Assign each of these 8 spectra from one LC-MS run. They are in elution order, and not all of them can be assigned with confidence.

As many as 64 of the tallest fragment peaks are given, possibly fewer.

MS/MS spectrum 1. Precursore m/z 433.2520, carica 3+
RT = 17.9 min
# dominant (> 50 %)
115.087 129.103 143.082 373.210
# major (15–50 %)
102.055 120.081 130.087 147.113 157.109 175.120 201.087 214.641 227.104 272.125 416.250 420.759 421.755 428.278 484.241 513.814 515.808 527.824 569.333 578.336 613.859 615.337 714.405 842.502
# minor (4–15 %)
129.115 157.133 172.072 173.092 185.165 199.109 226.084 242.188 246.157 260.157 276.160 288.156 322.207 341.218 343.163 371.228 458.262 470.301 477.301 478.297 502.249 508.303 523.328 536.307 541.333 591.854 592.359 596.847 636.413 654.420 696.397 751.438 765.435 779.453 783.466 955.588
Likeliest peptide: NGATLVVVDPRR at M+1
Est. probability: 0.90
Other candidates: none in contention
Mods: none
Cleavages seen: 8 of 11
Peak assignments: 175.12: y(1), 428.28: y(3), 214.64: y(3)²⁺, 371.23: y(6)²⁺, 420.76: y(7)²⁺, 477.30: y(8)²⁺, 527.82: y(9)²⁺, 591.85: y(11)²⁺, 172.07: b(2), 157.11: y(1)-H2O, 226.08: b(3)-NH3, 129.12: imm R, 592.36: y(11)²⁺ 13C

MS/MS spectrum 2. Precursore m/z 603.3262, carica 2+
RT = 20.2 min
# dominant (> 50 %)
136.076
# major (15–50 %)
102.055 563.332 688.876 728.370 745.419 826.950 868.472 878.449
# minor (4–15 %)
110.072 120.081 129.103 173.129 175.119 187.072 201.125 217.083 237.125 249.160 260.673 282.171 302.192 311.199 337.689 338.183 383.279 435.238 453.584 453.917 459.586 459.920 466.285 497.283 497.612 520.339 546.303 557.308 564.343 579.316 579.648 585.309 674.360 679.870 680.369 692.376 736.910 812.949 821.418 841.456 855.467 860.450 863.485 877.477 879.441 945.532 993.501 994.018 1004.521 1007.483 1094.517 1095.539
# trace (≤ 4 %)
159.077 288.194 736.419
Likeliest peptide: TVYIGNPEGVR at M+1
Est. probability: 0.80
Other candidates: none in contention
Peak assignments: 175.12: y(1), 557.31: y(5), 728.37: y(7), 841.46: y(8), 1004.52: y(9), 201.13: b(2), 173.13: a(2), 102.06: imm E, 136.08: imm Y

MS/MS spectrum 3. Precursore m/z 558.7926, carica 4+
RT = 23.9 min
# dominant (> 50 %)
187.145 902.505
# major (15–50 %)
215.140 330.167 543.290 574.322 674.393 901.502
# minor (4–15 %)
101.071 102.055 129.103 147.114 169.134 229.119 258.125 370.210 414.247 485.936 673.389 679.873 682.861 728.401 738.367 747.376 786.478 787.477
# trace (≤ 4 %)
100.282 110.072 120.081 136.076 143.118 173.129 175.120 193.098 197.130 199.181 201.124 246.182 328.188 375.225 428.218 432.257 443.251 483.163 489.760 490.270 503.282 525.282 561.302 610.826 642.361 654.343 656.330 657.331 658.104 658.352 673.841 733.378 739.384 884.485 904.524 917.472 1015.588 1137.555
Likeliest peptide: unidentified

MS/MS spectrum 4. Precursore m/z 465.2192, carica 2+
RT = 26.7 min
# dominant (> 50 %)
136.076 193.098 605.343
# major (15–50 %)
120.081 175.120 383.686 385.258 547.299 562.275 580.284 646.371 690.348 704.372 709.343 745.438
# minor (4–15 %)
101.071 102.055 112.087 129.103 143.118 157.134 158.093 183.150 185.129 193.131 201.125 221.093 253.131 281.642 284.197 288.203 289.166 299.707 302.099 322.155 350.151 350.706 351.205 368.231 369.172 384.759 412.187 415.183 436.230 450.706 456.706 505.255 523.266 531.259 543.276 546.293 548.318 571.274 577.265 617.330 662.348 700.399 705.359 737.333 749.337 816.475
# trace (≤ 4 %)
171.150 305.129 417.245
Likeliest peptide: no reliable match

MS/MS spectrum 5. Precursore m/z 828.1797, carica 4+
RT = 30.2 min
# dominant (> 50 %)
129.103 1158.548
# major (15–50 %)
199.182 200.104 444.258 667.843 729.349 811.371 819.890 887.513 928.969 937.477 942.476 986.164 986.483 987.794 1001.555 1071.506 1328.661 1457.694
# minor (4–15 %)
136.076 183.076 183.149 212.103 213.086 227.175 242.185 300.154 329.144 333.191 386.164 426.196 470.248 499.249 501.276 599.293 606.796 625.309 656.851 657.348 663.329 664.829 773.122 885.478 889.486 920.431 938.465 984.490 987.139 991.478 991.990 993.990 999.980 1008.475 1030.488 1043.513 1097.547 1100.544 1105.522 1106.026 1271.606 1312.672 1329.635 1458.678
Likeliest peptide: unidentified

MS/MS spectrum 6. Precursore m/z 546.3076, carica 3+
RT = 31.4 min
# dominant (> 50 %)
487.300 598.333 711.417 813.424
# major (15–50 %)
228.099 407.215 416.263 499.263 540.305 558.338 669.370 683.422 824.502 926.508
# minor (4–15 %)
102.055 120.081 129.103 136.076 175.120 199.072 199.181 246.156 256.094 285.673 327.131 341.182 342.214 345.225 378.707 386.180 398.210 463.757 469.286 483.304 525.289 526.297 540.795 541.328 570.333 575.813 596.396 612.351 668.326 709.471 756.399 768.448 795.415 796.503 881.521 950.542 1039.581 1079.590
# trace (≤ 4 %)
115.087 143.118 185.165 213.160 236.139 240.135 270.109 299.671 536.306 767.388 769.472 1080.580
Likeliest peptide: DNRLVLLGSE[-18.0106]AAAVAR
Est. probability: 0.60
Other candidates: DNRLVLLGS[-18.0106]EAAAVAR, 0.30
The site of the modification is ambiguous.
Peak assignments (first sequence): 175.12: y(1), 246.16: y(2), 345.23: y(3), 416.26: y(4), 487.30: y(5), 558.34: y(6), 669.37: y(7), 756.40: y(8), 378.71: y(8)²⁺, 813.42: y(9), 407.22: y(9)²⁺, 926.51: y(10), 463.76: y(10)²⁺, 386.18: b(3), 499.26: b(4), 598.33: b(5), 299.67: b(5)²⁺, 711.42: b(6), 824.50: b(7), 881.52: b(8), 1079.59: b(10), 575.81: b(11)²⁺, 795.42: y(9)-H2O, 398.21: y(9)-H2O²⁺, 950.54: b(9)-H2O, 570.33: a(5), 683.42: a(6), 796.50: a(7), 185.17: int. LV-CO, 199.07: int. SE[-18.0106], 213.16: int. LV, 256.09: int. GSE[-18.0106], 270.11: int. SE[-18.0106]A, 327.13: int. GSE[-18.0106]A, 483.30: int. NRLV

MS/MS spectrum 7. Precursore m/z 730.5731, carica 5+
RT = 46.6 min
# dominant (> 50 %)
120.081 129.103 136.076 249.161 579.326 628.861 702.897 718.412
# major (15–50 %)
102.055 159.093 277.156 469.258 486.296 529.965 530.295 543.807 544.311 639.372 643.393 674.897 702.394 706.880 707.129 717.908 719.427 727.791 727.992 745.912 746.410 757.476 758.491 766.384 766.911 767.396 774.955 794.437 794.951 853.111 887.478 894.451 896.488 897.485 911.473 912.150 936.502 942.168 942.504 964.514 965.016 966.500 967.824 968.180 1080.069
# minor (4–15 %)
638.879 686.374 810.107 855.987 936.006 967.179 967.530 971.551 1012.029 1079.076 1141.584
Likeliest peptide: AFTATAGPGNTLMQEPMSMAEAMRLPTVVVIQQR at M+2
Est. probability: 0.45
Other candidates: AFTATAGPGN[+0.9840]TLMQEPMSMAEAMRLPTVVVIQQR at M+1, 0.10
The 1 Da shift has two readings: isotope or deamidation.
Peak assignments (first sequence): 544.31: y(4), 643.39: y(5), 855.99: y(15)²⁺, 965.02: y(17)²⁺, 1079.08: y(19)²⁺, 102.06: imm E, 120.08: imm F

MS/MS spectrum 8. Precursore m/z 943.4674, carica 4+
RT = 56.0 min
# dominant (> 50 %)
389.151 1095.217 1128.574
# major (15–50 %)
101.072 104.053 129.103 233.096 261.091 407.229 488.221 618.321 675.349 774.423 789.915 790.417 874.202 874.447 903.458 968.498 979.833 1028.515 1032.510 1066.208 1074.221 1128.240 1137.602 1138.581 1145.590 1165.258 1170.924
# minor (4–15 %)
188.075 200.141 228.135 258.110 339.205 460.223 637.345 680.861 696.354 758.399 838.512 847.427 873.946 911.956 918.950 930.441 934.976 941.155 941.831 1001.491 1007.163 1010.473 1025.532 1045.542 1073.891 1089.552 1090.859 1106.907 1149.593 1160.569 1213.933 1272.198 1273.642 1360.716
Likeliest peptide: MEQVSIM[+15.9949]DYDRIPQ[+0.9840]IIAEFAEKLEEVGPNPYK at M+1
Est. probability: 0.55
Other candidates: MEQVSIM[+15.9949]DYDRIPQIIAEFAEKLEEVGPNPYK at M+2, 0.35
The 1 Da shift has two readings: isotope or deamidation.
Peak assignments (first sequence): 407.23: y(3), 618.32: y(5), 675.35: y(6), 774.42: y(7), 903.46: y(8), 1032.51: y(9), 1145.59: y(10), 637.35: y(11)²⁺, 758.40: y(20)³⁺, 261.09: b(2), 389.15: b(3), 488.22: b(4), 129.10: y(1)-H2O, 1128.57: y(10)-NH3, 233.10: a(2), 460.22: a(4), 101.07: imm Q, 104.05: imm M

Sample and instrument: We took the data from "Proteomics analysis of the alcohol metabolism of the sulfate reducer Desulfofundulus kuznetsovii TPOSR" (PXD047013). The sample comes from Desulfofundulus sp. TPOSR. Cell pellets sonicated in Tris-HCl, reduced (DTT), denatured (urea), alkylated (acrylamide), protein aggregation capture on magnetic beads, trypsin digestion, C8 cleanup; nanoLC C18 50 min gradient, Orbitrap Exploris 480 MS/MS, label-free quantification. Sample conditions: strain: TPOSR (DSM 110707); genome: GCF_011393055.1; material: cells; treatment: lactate (20 mM) as electron donor; time: mid-exponential phase. The protease used was trypsin. Spectra were acquired by HCD fragmentation; the instrument was Orbitrap Exploris 480.